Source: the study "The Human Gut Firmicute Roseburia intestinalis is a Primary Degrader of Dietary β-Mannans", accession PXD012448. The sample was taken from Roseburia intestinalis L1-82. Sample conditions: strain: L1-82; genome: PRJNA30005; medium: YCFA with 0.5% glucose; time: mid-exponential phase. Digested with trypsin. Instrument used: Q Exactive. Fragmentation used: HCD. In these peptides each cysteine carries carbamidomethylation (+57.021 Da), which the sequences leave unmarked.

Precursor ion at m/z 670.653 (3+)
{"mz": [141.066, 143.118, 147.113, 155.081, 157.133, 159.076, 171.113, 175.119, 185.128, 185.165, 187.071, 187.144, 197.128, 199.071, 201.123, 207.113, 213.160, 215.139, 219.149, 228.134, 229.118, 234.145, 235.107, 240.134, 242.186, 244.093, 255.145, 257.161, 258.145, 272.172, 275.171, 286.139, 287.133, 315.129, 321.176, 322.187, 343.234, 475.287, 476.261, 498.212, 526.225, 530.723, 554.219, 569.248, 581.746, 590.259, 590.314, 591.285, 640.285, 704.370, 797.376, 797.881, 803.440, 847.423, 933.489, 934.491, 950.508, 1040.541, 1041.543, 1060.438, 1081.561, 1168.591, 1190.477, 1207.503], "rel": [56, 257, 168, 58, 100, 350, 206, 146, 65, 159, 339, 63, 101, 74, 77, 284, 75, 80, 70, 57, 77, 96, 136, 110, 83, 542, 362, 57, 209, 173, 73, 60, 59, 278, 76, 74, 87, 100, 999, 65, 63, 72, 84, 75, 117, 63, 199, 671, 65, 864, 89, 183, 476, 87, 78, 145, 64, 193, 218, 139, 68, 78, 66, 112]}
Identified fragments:
y1	175.119
b2	242.186
y2-NH3	255.145
y2	272.172
int(LDG)	286.139
y4	476.261
b9++	530.723
y15+++	590.259
y5	591.285
y6	704.370
y7	803.440
y8-NH3	933.489
y8	950.508
b9	1060.438
b10-NH3	1190.477
b10	1207.503
Match: IKQDDCENGFVLDGFPR - very high, 99%
Chemical formula: C87H132N24O29S
Calculated monoisotopic mass: 2008.9313 Da
Bonds covered: 8 of 16
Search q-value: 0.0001
Organism: Roseburia intestinalis
Precursor neutral mass: 2008.937 Da
Residues whose order the peaks leave open: I1-K2, Q3-G9, G14-F15